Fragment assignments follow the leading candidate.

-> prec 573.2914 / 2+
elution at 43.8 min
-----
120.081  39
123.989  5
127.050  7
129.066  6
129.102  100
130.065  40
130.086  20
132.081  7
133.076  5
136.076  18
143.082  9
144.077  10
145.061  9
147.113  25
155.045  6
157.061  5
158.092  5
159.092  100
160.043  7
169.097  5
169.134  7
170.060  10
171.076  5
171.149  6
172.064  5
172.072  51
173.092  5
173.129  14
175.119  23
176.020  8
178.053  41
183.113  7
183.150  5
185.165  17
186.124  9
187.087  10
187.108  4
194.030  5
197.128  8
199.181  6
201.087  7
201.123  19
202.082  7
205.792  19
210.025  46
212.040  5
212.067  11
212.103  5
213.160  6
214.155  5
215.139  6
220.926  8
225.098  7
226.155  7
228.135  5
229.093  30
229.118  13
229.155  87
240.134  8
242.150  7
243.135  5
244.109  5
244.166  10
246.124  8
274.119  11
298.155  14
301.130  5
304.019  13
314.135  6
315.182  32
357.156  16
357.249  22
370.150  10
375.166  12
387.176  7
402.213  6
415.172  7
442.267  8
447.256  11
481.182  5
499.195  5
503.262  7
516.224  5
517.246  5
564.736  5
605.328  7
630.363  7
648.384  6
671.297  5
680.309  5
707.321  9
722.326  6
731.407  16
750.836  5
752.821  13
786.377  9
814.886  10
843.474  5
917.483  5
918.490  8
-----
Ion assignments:
229.155 → y2 +PL
357.249 → y3 +K
630.363 → y5 +SW
731.407 → y6 +T
917.483 → y7 +W
172.072 → b2 +NG
229.093 → b3 +G
415.172 → b4 +W
516.224 → b5 +T
155.045 → b2-NH3
212.067 → b3-NH3
499.195 → b5-NH3
144.077 → a2
387.176 → a4
301.130 → int(GGW)
357.156 → int(WTS-H2O)
375.166 → int(WTS)
402.213 → int(SWK)
503.262 → int(TSWK)
159.092 → imm(W)
Peptide: NGGWTSWKPL
Certainty: 99%
Modified residues: none
Elemental formula: C54H76N14O14
Theoretical neutral mass: 1144.5665 Da
Error: +1.5 ppm
Intensity explained: 31%
Bond coverage: 6 of 9
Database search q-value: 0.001
Source protein: Glyoxylate reductase/hydroxypyruvate reductase (GRHPR, Q9UBQ7)
Protein positions: 135-144
Organism: Homo sapiens
Precursor neutral mass: 1144.568 Da

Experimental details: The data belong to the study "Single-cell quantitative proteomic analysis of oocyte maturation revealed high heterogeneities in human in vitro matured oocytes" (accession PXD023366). Sample species: Homo sapiens. Sample details: material: oocyte (single cell); time: metaphase II; treatment: in vitro maturation. Peptides were produced with trypsin as the protease. Recorded with HCD fragmentation (instrument: Q Exactive HF).